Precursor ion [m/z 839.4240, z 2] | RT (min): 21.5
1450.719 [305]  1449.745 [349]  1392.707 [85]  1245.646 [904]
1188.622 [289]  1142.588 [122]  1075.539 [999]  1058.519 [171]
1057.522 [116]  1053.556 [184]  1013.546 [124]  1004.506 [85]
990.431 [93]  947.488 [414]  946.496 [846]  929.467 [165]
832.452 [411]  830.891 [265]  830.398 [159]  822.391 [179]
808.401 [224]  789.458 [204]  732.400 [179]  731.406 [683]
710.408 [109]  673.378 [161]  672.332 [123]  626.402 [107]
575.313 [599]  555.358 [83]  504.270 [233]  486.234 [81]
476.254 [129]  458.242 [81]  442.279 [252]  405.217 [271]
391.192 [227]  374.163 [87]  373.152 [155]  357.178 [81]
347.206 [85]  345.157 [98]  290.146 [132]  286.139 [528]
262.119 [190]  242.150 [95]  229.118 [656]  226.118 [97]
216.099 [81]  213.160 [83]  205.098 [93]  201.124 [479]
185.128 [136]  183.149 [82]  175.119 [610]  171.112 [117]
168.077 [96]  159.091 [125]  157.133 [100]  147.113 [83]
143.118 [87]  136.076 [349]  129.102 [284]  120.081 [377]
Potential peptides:
1. VEGFGLENTGVALTDR	99%
Error: -2.1 ppm
Cleavages seen: 12 of 15
Neutral mass: 1676.833 Da
Peak annotations: y1 at 175.119; y2 at 290.146; y3 at 391.192; y5 at 575.313; y7 at 731.406; y8 at 832.452; y9 at 946.496; y10 at 1075.539; y11 at 1188.622; y12 at 1245.646; y13 at 1392.707; y14 at 1449.745; b2 at 229.118; b3 at 286.139; y3-NH3 at 374.163; y9-NH3 at 929.467; y10-H2O at 1057.522; y10-NH3 at 1058.519; a2 at 201.124; GL-CO internal at 143.118; AL-CO internal at 157.133; GL internal at 171.112; AL internal at 185.128; GF internal at 205.098; NT internal at 216.099; GFG internal at 262.119; LEN internal at 357.178; immonium F at 120.081

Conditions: The proteins were cleaved with trypsin. Which instrument and fragmentation? Q Exactive HF and HCD.